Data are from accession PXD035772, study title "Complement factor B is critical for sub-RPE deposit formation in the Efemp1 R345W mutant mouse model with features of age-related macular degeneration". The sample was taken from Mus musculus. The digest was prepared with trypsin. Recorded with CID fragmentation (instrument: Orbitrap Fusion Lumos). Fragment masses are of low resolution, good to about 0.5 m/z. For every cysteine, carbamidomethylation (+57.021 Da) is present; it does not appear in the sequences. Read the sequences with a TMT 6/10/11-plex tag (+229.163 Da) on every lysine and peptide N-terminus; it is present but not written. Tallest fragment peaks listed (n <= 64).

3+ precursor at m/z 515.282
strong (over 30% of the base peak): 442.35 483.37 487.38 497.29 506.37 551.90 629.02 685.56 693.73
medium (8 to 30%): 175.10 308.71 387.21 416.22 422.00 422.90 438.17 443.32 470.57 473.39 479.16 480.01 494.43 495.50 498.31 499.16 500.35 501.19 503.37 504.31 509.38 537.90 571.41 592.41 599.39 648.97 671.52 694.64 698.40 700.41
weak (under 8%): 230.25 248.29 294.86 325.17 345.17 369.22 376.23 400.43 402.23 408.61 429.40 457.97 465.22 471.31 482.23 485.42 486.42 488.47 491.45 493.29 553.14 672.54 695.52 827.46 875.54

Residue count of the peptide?
The peptide is 11 residues long.

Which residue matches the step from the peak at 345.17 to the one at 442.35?
The difference is 97.18, which corresponds to proline (P), residue mass 97.05.

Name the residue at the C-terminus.
R (arginine).

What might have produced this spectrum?
TREVEEEPGLR
Estimated confidence: high
Alternatives: none found

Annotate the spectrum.
- 175.10: y1
- 345.17: y3
- 442.35: y4
- 571.41: y5
- 700.41: y6
- 308.71: b3^2
- 422.90: b5^2
- 551.90: b7^2
- 629.02: b9^2
- 685.56: b10^2
- 599.39: b3-NH3
- 698.40: b4-NH3
- 827.46: b5-NH3
- 487.38: b2 or b6^2
- 509.38: prec-H2O^3
- 443.32: y4+i

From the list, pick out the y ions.
y1, y3, y4, y5 and y6.

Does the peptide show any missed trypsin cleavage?
1 altogether: after R2.

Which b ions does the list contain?
b3, b5, b7, b9 and b10.